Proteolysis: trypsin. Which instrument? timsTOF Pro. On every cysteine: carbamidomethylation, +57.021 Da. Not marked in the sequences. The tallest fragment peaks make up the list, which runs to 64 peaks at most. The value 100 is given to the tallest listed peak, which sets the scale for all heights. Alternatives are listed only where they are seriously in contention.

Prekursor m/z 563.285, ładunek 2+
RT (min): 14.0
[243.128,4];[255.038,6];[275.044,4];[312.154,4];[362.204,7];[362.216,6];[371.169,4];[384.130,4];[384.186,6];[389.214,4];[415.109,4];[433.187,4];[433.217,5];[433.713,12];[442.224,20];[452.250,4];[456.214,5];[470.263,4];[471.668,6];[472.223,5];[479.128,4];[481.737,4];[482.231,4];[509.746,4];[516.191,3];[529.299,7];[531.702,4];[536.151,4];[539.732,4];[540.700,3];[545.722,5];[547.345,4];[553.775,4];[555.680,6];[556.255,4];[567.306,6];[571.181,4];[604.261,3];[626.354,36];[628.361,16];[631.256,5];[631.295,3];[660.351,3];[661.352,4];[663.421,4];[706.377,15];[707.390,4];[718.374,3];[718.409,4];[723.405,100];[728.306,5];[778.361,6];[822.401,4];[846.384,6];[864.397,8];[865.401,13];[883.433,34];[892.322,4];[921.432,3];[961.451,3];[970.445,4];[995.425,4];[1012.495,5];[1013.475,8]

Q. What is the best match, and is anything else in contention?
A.
- LECPPKPER	confident

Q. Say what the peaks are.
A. 723.405 [y6]; 626.354 [y5]; 883.433 [y7]; 442.224 [y7(2+)]; 706.377 [y6-NH3]; 433.713 [y7-NH3(2+)]; 529.299 [y4]; 384.186 [y3-NH3]; 362.216 [y6(2+)]; 433.217 [y7-H2O(2+)]; 1012.495 [y8]; 243.128 [b2]; 822.401 [b7]